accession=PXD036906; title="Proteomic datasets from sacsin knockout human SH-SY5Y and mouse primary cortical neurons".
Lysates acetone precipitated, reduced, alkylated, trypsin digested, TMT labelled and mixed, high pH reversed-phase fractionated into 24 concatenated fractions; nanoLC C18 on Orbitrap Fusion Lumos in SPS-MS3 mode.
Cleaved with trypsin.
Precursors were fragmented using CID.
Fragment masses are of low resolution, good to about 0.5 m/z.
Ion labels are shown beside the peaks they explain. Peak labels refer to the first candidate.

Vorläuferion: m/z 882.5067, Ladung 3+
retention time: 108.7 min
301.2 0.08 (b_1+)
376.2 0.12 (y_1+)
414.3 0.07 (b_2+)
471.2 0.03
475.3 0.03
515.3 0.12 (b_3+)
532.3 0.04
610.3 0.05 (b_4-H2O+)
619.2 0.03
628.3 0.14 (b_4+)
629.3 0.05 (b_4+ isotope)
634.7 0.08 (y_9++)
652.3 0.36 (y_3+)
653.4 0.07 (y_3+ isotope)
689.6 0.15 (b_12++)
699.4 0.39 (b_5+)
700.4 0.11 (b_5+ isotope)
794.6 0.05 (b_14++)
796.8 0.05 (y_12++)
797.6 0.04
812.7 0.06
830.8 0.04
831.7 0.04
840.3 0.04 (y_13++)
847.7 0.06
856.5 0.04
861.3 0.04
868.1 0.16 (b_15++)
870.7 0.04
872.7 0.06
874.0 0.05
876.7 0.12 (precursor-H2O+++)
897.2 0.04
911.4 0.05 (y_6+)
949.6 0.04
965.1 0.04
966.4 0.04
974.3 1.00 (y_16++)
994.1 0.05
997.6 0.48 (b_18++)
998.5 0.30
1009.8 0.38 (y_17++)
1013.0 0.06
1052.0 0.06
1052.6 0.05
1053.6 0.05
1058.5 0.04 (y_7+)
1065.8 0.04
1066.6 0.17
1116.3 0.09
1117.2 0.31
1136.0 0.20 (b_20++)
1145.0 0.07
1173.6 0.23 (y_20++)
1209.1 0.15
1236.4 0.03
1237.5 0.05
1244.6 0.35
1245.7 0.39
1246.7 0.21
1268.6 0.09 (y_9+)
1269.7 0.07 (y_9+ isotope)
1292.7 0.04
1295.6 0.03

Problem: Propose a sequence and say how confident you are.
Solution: [+229.1629]-ALTLAPGLSPARPLFGSDFEK[+229.1629] (0.99)

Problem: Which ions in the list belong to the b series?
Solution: b1, b2, b3, b4, b5, b12, b14, b15, b18 and b20.

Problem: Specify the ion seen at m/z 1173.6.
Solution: At m/z 1173.6 the ion is y_20++, which denotes the last 20 residues (LTLAPGLSPARPLFGSDFEK), charge 2+.